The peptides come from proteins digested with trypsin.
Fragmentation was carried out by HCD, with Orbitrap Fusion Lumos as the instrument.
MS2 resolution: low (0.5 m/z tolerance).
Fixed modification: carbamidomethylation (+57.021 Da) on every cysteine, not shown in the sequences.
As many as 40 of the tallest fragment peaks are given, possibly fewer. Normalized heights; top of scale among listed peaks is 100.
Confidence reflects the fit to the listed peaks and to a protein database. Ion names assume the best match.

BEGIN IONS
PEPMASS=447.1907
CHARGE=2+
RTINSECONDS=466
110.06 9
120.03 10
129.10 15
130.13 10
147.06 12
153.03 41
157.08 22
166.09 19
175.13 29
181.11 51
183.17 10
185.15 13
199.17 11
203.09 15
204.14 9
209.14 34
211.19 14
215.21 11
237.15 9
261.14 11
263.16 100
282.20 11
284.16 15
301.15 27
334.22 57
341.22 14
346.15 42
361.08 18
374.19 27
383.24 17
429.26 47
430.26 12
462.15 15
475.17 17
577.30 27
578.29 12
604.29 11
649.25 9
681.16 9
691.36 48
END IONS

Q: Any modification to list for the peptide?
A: No.

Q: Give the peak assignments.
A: 157.08 -> y1-H2O+; 175.13 -> y1+ or a2+; 185.15 -> b2-H2O+; 203.09 -> b2+; 346.15 -> y5++; 361.08 -> y2+; 475.17 -> y3+; 604.29 -> y4+; 691.36 -> y5+

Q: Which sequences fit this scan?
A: SDSENWR
Estimated confidence: 98%

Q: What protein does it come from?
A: GRB10-interacting GYF protein 1 (GIGYF1, O75420, Homo sapiens), residues 193 to 199.

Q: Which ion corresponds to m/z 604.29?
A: m/z 604.29 is due to y4+, that is, the last 4 residues (ENWR), charge 1+.